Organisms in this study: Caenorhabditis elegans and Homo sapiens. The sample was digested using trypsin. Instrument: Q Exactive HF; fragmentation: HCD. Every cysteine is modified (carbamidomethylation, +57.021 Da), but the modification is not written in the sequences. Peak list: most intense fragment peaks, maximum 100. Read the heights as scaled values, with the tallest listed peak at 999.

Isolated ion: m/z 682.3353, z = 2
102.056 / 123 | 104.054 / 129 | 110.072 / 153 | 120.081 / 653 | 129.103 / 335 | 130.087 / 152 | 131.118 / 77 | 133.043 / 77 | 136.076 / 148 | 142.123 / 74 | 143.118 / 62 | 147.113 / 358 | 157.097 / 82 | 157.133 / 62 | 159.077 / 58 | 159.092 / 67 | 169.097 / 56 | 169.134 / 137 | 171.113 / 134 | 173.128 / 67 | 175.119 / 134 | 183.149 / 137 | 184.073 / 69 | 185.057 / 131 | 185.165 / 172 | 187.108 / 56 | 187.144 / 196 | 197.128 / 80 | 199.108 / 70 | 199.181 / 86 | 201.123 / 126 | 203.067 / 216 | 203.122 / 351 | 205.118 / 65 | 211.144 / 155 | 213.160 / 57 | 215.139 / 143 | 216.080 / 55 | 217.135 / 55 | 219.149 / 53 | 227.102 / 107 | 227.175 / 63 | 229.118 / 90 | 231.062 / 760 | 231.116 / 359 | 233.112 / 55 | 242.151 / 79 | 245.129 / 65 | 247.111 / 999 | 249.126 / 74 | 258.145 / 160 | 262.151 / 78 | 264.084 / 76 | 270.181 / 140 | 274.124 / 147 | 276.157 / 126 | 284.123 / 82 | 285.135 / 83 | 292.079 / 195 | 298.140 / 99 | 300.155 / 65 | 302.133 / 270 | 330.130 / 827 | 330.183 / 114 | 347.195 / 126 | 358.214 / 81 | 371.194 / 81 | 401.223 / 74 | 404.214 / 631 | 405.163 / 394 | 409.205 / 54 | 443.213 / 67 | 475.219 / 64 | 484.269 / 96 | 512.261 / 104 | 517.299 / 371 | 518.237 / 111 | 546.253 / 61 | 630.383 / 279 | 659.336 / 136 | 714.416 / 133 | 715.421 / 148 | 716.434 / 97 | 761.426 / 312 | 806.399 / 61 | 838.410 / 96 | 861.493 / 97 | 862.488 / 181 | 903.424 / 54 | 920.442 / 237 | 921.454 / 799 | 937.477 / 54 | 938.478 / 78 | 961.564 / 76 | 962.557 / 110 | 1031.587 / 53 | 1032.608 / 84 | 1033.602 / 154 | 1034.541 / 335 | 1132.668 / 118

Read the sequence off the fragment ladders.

Taking the precursor at m/z 682.3353 with its charge of 2+, we get a neutral mass of 1362.656 Da.

In the y series, reading runs from the C-terminus and begins at water plus a proton (19.018):
y1 147.113: +128.095 = K
y2 276.157: +129.044 = E
y3 347.195: +71.038 = A
y4 404.214: +57.019 = G
y5 517.299: +113.085 = L/I
y6 630.383: +113.084 = L/I
y7 761.426: +131.043 = M
y8 921.454: +160.028 = C(+57.02)
y9 1034.541: +113.087 = L/I
The last y ion falls 329.12 short of MH+, which corresponds to residues left unassigned

Beginning at a proton (1.007), read the b ions from the N-terminus:
b2 231.062: +230.055 = a mass that would fit D + D
b3 330.130: +99.068 = V
b4 443.213: +113.083 = L/I

These singly charged ions give only part of the sequence: <230.055>VLCMLLGAEK. Each L may be isoleucine.

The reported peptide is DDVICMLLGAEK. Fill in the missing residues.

DD accounts for the 230.055 gap (calc. 230.054).
Peptide mass: 1362.652 Da (calculated).

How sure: 99%
Labelled peaks: [(330.130, "b3"), (921.454, "y8"), (231.062, "b2"), (404.214, "y4"), (405.163, "internal ICM"), (517.299, "y5"), (147.113, "y1"), (1034.541, "y9"), (129.103, "y1-H2O"), (761.426, "y7"), (630.383, "y6"), (302.133, "a3"), (203.067, "a2"), (258.145, "y2-H2O"), (130.087, "y1-NH3"), (104.054, "imm. M"), (347.195, "y3"), (276.157, "y2"), (102.056, "imm. E"), (358.214, "internal MLL"), (371.194, "internal LGAE"), (242.151, "internal LGA"), (133.043, "imm. C(cam)"), (443.213, "b4")]